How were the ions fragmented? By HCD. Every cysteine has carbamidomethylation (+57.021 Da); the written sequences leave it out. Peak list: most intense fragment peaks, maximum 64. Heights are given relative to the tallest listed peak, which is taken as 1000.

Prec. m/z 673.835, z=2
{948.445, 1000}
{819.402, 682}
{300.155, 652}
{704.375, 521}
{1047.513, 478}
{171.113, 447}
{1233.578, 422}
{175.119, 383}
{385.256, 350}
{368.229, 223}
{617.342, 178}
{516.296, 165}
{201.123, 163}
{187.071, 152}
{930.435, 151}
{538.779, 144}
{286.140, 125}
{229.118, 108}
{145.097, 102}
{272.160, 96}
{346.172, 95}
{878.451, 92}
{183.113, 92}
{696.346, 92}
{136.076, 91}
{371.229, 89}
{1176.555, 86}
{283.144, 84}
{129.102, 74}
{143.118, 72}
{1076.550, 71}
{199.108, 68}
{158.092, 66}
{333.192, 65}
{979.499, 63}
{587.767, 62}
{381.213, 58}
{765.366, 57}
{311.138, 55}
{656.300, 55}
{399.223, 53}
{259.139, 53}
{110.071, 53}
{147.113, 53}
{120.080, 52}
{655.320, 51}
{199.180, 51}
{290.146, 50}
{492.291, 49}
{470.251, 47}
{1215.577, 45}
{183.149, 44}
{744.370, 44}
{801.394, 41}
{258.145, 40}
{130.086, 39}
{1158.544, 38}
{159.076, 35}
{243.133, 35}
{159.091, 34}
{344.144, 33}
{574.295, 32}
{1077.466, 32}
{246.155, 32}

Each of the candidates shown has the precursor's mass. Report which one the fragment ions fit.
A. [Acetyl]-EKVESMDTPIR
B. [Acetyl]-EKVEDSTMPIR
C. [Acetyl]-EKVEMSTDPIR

Candidate B: [Acetyl]-EKVEDSTMPIR. Matched b and y ions stand at 7 for A, 10 for B and 7 for C.

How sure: 0.98
Identified fragments:
175.119	y1
385.256	y3
516.296	y4
617.342	y5
704.375	y6
819.402	y7
948.445	y8
1047.513	y9
300.155	b2
399.223	b3
158.092	y1-NH3
368.229	y3-NH3
801.394	y7-H2O
930.435	y8-H2O
381.213	b3-H2O
272.160	a2
371.229	a3
201.123	int. VE-CO
229.118	int. VE
344.144	int. VED